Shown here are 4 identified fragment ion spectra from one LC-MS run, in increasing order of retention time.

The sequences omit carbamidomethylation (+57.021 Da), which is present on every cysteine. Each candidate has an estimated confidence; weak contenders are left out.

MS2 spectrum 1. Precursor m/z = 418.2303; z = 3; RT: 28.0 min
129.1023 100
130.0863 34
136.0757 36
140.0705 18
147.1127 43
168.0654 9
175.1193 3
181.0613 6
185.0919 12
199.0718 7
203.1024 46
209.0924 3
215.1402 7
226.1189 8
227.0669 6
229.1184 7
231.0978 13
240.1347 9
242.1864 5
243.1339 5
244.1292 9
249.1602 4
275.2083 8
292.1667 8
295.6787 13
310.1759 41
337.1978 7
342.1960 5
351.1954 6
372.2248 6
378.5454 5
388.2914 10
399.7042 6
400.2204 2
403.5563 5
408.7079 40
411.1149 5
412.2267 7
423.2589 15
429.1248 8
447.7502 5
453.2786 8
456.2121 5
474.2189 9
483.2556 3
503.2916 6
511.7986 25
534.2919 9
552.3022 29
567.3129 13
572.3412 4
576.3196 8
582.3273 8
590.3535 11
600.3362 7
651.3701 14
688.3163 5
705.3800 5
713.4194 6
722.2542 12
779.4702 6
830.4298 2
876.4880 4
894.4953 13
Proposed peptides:
1. TEKDKVEIYK (confidence 0.99)
Assigned peaks:
129.1023 100 y1-H2O
130.0863 34 y1-NH3
136.0757 36 immonium Y
140.0705 18 unknown
147.1127 43 y1
168.0654 9 unknown
175.1193 3 unknown
181.0613 6 unknown
185.0919 12 unknown
199.0718 7 unknown
203.1024 46 a2
209.0924 3 unknown
215.1402 7 internal EI-CO
226.1189 8 unknown
227.0669 6 unknown
229.1184 7 internal VE
231.0978 13 b2
240.1347 9 unknown
242.1864 5 unknown
243.1339 5 internal EI
244.1292 9 internal KD
249.1602 4 unknown
275.2083 8 unknown
292.1667 8 y2-H2O
295.6787 13 unknown
310.1759 41 y2
337.1978 7 unknown
342.1960 5 unknown
351.1954 6 b6++
372.2248 6 internal KDK
378.5454 5 unknown
388.2914 10 unknown
399.7042 6 unknown
400.2204 2 unknown
403.5563 5 unknown
408.7079 40 unknown
411.1149 5 unknown
412.2267 7 parent-H2O+++
423.2589 15 y3
429.1248 8 unknown
447.7502 5 y7++
453.2786 8 unknown
456.2121 5 b4-H2O
474.2189 9 b4
483.2556 3 unknown
503.2916 6 unknown
511.7986 25 y8++
534.2919 9 y4-H2O
552.3022 29 y4
567.3129 13 y9-H2O++
572.3412 4 unknown
576.3196 8 y9++
582.3273 8 unknown
590.3535 11 unknown
600.3362 7 unknown
651.3701 14 y5
688.3163 5 unknown
705.3800 5 unknown
713.4194 6 unknown
722.2542 12 unknown
779.4702 6 y6
830.4298 2 b7
876.4880 4 y7-H2O
894.4953 13 y7

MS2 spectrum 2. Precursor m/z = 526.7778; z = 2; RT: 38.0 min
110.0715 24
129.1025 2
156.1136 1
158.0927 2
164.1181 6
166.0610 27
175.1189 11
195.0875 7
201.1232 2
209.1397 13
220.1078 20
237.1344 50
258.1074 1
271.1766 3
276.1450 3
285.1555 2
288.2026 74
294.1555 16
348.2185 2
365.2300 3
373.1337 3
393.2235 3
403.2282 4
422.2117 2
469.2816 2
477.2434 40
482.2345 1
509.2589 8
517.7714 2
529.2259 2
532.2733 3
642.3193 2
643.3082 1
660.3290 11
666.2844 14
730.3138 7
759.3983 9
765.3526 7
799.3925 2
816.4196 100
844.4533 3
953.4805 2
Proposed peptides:
1. VHGVQEDLR (confidence 0.99)
Assigned peaks:
110.0715 24 immonium H
129.1025 2 unknown
156.1136 1 unknown
158.0927 2 y1-NH3
164.1181 6 unknown
166.0610 27 unknown
175.1189 11 y1
195.0875 7 internal HG
201.1232 2 unknown
209.1397 13 a2
220.1078 20 unknown
237.1344 50 b2
258.1074 1 internal QE
271.1766 3 y2-NH3
276.1450 3 b3-H2O
285.1555 2 internal GVQ
288.2026 74 y2
294.1555 16 b3
348.2185 2 unknown
365.2300 3 a4
373.1337 3 internal QED
393.2235 3 b4
403.2282 4 y3
422.2117 2 internal HGVQ
469.2816 2 unknown
477.2434 40 y8++
482.2345 1 unknown
509.2589 8 unknown
517.7714 2 parent-H2O++
529.2259 2 unknown
532.2733 3 y4
642.3193 2 y5-H2O
643.3082 1 y5-NH3
660.3290 11 y5
666.2844 14 unknown
730.3138 7 unknown
759.3983 9 y6
765.3526 7 b7
799.3925 2 y7-NH3
816.4196 100 y7
844.4533 3 unknown
953.4805 2 y8

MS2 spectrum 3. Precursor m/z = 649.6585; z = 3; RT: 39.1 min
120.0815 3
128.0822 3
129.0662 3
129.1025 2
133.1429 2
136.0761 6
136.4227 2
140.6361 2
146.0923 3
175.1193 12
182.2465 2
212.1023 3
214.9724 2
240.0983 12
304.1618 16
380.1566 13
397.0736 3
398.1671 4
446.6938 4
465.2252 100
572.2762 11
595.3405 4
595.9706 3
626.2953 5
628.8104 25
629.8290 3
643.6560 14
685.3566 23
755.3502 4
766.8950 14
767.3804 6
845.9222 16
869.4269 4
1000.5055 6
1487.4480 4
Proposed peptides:
1. QQGTYLLVDPNEREER (confidence 0.99)
Assigned peaks:
120.0815 3 unknown
128.0822 3 unknown
129.0662 3 unknown
129.1025 2 unknown
133.1429 2 unknown
136.0761 6 immonium Y
136.4227 2 unknown
140.6361 2 unknown
146.0923 3 unknown
175.1193 12 y1
182.2465 2 unknown
212.1023 3 internal PN
214.9724 2 unknown
240.0983 12 b2-NH3
304.1618 16 y2
380.1566 13 unknown
397.0736 3 unknown
398.1671 4 b4-NH3
446.6938 4 unknown
465.2252 100 y7++
572.2762 11 y9++
595.3405 4 unknown
595.9706 3 unknown
626.2953 5 unknown
628.8104 25 y10++
629.8290 3 unknown
643.6560 14 parent-H2O+++
685.3566 23 y11++
755.3502 4 unknown
766.8950 14 y12++
767.3804 6 unknown
845.9222 16 y14++
869.4269 4 unknown
1000.5055 6 b9-H2O
1487.4480 4 unknown

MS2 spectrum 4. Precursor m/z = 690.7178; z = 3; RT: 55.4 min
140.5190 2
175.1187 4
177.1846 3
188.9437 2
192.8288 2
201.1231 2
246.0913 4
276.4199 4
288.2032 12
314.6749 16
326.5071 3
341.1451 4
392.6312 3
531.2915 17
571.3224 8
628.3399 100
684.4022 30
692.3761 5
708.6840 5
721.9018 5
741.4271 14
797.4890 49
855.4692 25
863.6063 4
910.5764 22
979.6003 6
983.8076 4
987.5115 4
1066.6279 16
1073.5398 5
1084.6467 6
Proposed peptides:
1. RLDSVLLLSSMNLPGGELR (confidence 0.99)
Assigned peaks:
140.5190 2 unknown
175.1187 4 y1
177.1846 3 unknown
188.9437 2 unknown
192.8288 2 unknown
201.1231 2 internal LS
246.0913 4 internal MN
276.4199 4 unknown
288.2032 12 y2
314.6749 16 y6++
326.5071 3 unknown
341.1451 4 internal PGGE
392.6312 3 unknown
531.2915 17 y5
571.3224 8 b5
628.3399 100 y6
684.4022 30 b6
692.3761 5 unknown
708.6840 5 unknown
721.9018 5 b13++
741.4271 14 y7
797.4890 49 b7
855.4692 25 y8
863.6063 4 unknown
910.5764 22 b8
979.6003 6 b9-H2O
983.8076 4 unknown
987.5115 4 unknown
1066.6279 16 b10-H2O
1073.5398 5 y10
1084.6467 6 b10

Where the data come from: Material from Homo sapiens was analysed. Precursor fragmentation: HCD.